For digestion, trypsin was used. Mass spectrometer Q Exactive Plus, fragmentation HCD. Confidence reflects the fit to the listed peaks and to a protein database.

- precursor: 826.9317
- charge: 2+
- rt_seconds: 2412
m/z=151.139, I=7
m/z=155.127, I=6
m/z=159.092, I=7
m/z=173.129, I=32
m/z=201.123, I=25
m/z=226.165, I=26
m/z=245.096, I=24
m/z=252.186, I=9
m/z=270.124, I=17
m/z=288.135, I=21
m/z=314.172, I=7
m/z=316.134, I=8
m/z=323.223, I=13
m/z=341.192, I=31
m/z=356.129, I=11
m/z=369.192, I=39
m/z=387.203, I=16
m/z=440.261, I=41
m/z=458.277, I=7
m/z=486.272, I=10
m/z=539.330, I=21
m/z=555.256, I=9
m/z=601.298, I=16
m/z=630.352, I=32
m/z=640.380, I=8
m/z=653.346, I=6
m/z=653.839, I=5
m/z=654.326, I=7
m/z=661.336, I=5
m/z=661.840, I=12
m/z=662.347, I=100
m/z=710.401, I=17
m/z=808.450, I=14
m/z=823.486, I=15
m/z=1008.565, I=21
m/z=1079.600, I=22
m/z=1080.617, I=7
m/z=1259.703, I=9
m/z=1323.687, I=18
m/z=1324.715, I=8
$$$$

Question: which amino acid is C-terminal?
K, lysine.

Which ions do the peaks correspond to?
y1 +K(+4.03) at 151.14 | y2 +T at 252.19 | y3 +A at 323.22 | y7 at 710.40 | y8 +L at 823.49 | y10 +GQ at 1008.57 | y11 +A at 1079.60 | y13 +PM(+15.99) at 1323.69 | y13 2+ at 662.35 | b2 +SL at 201.12 | y13-CH4SO 2+ at 630.35 | y13-H2O 2+ at 653.35 | y13-NH3 2+ at 653.84 | a2 at 173.13 | int. PM(+15.99) at 245.10 | int. PM(+15.99)A at 316.13

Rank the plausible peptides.
SLEPM(+15.99)AGQLSNSVATK(+4.03)
Certainty: high
Lower-ranked matches: nothing close

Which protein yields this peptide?
Enhancer of mRNA-decapping protein 4 (EDC4, Q6P2E9), residues 1058 to 1073.

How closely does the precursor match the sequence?
From the calculated m/z, 826.9267, an error of +6.0 ppm follows.